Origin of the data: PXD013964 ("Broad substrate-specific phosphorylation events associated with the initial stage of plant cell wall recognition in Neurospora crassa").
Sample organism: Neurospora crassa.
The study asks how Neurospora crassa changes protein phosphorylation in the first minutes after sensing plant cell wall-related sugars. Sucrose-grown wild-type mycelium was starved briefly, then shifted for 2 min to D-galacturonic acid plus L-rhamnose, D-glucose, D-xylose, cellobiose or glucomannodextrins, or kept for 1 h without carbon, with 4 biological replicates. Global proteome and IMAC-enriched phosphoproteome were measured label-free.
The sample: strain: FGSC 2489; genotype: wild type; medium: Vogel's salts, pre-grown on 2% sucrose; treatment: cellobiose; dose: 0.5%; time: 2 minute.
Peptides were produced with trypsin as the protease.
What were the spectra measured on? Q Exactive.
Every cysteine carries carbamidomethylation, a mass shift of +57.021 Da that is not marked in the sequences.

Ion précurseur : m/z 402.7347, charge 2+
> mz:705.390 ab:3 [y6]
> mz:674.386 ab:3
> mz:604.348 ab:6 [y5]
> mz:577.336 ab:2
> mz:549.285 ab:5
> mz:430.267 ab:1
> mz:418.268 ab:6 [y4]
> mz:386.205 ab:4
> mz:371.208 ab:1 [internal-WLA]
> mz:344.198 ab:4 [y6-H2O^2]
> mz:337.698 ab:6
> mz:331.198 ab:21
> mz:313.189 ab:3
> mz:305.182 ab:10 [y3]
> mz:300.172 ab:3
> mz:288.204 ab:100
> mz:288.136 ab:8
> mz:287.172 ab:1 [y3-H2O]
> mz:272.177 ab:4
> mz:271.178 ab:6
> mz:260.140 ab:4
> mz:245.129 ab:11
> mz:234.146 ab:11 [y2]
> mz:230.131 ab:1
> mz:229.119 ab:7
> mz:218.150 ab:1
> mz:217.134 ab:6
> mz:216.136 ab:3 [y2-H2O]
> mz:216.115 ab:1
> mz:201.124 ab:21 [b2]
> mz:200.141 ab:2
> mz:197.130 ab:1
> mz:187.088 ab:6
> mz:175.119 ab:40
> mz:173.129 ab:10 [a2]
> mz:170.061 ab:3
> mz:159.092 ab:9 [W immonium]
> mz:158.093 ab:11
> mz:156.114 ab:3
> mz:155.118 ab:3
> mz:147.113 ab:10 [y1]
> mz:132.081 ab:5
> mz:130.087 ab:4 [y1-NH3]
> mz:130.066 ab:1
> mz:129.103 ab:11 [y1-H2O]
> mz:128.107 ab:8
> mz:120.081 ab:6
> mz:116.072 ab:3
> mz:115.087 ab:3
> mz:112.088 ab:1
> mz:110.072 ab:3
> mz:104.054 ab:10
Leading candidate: VTWLASK (firm, 99%)
Error: +0.9 ppm
Backbone bonds with an ion: 6 of 6
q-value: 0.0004
Species: Neurospora crassa